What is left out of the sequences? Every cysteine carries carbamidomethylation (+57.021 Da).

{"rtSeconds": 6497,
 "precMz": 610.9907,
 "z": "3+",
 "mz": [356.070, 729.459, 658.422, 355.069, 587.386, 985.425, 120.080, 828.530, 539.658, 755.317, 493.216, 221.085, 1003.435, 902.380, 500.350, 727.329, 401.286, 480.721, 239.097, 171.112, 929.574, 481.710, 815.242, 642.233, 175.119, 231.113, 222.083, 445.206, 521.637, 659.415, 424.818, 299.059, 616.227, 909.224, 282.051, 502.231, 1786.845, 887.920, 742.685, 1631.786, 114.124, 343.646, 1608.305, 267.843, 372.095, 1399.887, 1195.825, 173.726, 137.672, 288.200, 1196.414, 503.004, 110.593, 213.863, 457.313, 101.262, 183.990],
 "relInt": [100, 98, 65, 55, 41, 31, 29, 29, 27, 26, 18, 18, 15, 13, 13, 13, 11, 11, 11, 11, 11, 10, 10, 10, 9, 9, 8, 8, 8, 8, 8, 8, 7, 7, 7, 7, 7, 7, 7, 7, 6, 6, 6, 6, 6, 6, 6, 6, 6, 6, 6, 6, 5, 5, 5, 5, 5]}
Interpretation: NPDEEGLFTVAASVIIR [very high]
PTMs: none | Calculated monoisotopic mass: 1829.9523 Da | Matched intensity: 47% | Cleavages seen: 11 of 16 | Protein's organism: Homo sapiens | Neutral mass: 1829.950 Da | Residues whose order the peaks leave open: N1-G6
Annotated peaks:
mz,ion
175.119,y(1)
288.200,y(2)
401.286,y(3)
500.350,y(4)
587.386,y(5)
658.422,y(6)
729.459,y(7)
828.530,y(8)
929.574,y(9)
642.233,b(6)
755.317,b(7)
902.380,b(8)
1003.435,b(9)
985.425,b(9)-H2O
171.112,internal GL
120.080,imm F

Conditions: The sample material stems from Homo sapiens. Protein cleavage by trypsin. The peptide ions were fragmented by HCD.